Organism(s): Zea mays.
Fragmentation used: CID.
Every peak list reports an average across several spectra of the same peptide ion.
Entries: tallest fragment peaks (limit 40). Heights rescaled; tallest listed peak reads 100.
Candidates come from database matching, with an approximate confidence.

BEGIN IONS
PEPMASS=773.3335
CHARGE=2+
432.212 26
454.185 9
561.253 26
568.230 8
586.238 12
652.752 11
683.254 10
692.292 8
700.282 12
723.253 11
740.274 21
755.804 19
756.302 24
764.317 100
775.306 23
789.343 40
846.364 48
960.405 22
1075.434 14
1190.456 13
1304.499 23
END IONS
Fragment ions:
- precursor-H2O²⁺, 764.317
- y7, 846.364
- y6, 789.343
- y4, 561.253
- y3, 432.212
- y11, 1304.499
- y8, 960.405
- b7-NH3, 740.274
- y9, 1075.434
- y10, 1190.456
- b6, 700.282
- b5, 586.238
- y11²⁺, 652.752
- b6-NH3, 683.254
- b4-NH3, 454.185
- b5-H2O, 568.230
- y5, 692.292
Top hit: QINDDNGPMEEQR, confident
Modified residues: none
Molecular formula: C60H96N20O26S